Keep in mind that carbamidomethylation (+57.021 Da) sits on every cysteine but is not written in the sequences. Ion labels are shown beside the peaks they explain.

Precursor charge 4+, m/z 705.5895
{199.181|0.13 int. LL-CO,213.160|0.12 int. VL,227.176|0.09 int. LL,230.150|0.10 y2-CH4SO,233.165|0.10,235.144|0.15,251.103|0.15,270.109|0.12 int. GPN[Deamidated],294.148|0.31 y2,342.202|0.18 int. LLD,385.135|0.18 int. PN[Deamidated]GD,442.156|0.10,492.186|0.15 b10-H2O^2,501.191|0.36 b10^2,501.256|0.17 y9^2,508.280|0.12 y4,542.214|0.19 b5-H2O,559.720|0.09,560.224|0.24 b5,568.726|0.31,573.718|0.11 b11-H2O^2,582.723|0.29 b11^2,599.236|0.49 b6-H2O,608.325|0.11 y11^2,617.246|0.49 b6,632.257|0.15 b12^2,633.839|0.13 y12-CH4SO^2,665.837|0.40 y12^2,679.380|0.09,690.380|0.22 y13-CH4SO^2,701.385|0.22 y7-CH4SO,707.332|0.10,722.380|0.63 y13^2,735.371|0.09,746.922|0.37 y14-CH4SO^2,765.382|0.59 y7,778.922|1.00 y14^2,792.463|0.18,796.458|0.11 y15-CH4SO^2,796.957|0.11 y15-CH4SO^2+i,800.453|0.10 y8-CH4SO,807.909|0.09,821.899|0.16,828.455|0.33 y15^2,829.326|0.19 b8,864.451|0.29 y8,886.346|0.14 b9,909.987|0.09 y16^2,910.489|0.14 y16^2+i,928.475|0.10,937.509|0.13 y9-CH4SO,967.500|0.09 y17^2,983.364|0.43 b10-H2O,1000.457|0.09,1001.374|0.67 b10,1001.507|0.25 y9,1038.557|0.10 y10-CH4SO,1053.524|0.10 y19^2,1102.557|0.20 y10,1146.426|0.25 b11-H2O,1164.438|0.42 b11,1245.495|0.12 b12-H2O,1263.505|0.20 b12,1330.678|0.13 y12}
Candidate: EGRGCGPN[Deamidated]GDYVLLDLTHVGAETIM[Oxidation]K
Probability: 98%
Matched intensity: 87%; Cleavages seen: 17 of 25; Organism: Cupriavidus necator; Stretches of unproven order: E1-C5, G20-E22, T23-I24, M25-K26

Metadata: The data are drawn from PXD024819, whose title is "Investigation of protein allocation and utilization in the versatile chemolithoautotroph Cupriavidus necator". The sample was taken from Cupriavidus necator H16. The sample: strain: H16 (DSM 428); genome: GCA_000009285.2; material: whole cells; setting: chemostat steady state; medium: minimal medium, ammonium limitation (fructose carbon source); dilution rate: 0.25 per hour. Digestion of the proteins employed trypsin. The peptide ions were fragmented by HCD; the mass spectrometer was Q Exactive HF.